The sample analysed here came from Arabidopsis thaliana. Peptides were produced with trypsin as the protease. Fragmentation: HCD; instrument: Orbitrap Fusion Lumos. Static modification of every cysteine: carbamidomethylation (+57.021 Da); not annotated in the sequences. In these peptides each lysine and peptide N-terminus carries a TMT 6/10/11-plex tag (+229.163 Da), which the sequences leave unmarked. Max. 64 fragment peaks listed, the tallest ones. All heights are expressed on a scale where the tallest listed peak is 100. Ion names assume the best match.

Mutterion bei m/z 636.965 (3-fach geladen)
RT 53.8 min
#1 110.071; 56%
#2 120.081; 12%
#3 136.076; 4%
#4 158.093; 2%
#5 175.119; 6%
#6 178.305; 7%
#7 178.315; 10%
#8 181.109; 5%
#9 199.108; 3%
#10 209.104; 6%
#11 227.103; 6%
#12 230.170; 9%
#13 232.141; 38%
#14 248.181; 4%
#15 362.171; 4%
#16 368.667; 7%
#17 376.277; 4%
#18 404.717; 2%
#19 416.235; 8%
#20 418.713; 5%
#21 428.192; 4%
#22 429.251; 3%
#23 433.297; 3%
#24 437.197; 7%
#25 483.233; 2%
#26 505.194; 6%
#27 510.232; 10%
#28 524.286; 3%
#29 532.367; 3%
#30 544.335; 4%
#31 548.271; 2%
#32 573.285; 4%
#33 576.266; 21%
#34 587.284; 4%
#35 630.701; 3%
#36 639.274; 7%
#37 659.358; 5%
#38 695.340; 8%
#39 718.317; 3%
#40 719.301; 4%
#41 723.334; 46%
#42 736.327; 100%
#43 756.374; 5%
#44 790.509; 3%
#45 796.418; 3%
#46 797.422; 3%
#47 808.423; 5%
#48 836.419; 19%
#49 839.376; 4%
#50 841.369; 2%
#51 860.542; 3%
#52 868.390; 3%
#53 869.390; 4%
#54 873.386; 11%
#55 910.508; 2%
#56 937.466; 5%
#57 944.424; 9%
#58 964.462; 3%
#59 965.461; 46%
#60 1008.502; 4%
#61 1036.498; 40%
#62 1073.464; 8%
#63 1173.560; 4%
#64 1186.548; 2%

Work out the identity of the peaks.
- 175.119: y1
- 232.141: y2
- 510.232: y4
- 639.274: y5
- 736.327: y6
- 368.667: y6^2
- 873.386: y7
- 437.197: y7^2
- 944.424: y8
- 1073.464: y9
- 1186.548: y10
- 416.235: b2
- 576.266: b3
- 723.334: b4
- 836.419: b5
- 965.461: b6
- 1036.498: b7
- 1173.560: b8
- 587.284: b8^2
- 839.376: b12^2
- 158.093: y1-NH3
- 718.317: y6-H2O
- 719.301: y6-NH3
- 428.192: y7-H2O^2
- 548.271: a3
- 695.340: a4
- 808.423: a5
- 937.466: a6
- 1008.502: a7
- 181.109: internal AH-CO
- 199.108: internal PE-CO
- 209.104: internal AH
- 227.103: internal PE
- 505.194: internal PEYD
- 110.071: immonium H
- 120.081: immonium F
- 136.076: immonium Y
- 230.170: whole tag

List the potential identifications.
ADCFIEAHPEYDGR
Est. probability: 99%
Likely interfering peptide: LSGGDHIHAGTVVGK, charge 3, m/z 636.04; its peaks: y1 376.277, y2 433.297, y3 532.367, b5 659.358, b6 796.418, y7 860.542